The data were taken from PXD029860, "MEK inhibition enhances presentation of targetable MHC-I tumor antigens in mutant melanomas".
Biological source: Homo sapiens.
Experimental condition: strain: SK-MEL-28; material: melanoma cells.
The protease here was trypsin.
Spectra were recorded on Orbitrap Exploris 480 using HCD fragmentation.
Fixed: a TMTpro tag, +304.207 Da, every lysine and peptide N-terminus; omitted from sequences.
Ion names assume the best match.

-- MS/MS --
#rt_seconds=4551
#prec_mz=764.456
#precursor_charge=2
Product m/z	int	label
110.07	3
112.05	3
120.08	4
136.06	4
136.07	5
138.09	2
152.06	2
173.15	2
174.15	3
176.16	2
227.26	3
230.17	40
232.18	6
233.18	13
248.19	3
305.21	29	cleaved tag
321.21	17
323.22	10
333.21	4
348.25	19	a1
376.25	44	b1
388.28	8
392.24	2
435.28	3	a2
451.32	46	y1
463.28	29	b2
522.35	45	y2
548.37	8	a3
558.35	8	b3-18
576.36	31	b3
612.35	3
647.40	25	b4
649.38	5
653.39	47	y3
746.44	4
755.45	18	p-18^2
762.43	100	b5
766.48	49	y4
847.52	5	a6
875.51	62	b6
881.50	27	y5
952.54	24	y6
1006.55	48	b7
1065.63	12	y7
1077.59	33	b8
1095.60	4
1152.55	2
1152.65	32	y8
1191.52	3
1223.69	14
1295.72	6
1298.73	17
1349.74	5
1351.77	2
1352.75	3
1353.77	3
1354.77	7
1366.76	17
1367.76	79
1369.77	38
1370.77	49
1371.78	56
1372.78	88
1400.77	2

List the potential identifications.
ASLADIMAK, probability 99%

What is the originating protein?
Large ribosomal subunit protein eL24 (RPL24, P83731), residues 85 to 93.